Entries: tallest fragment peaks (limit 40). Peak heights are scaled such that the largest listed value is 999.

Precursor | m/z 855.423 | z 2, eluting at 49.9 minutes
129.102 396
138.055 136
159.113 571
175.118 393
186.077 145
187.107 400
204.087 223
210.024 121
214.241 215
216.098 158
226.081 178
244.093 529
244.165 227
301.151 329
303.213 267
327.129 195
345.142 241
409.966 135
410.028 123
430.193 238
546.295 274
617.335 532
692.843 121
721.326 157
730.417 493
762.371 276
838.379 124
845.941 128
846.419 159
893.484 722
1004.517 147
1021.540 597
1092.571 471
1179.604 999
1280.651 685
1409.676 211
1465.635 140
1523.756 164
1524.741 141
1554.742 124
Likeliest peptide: SVNETSAQYLANEKR (prob. 99%)
Modified residues: none
Theoretical neutral mass: 1708.8380 Da
Bonds covered: 12 of 14
From protein: AAA+ ATPase domain-containing protein (DPMN_000577, A0A9D4MFM2)
Location: 2610-2624
Observed mass: 1708.831 Da
Stretches of unproven order: S1-V2, N12-E13
Fragment assignments: y10 at 1179.604 | y7 at 893.484 | y11 at 1280.651 | y8 at 1021.540 | a2 at 159.113 | y5 at 617.335 | int(NE) at 244.093 | y6 at 730.417 | y9 at 1092.571 | b2 at 187.107 | y1 at 175.118 | b3 at 301.151 | y13(2+) at 762.371 | y4 at 546.295 | y2 at 303.213 | int(NET) at 345.142 | b4 at 430.193 | y12 at 1409.676 | int(NET-H2O) at 327.129 | int(NE-H2O) at 226.081 | y13 at 1523.756 | prec-H2O(2+) at 846.419 | int(NE-CO) at 216.098 | y8-NH3 at 1004.517

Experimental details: Organism: Dreissena rostriformis bugensis. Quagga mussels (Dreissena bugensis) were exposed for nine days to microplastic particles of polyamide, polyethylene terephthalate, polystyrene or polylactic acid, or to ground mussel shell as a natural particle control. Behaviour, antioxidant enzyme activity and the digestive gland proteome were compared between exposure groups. Experimental condition: material: digestive gland. Enzymatic digestion was performed using trypsin. MS instrument: Q Exactive HF-X.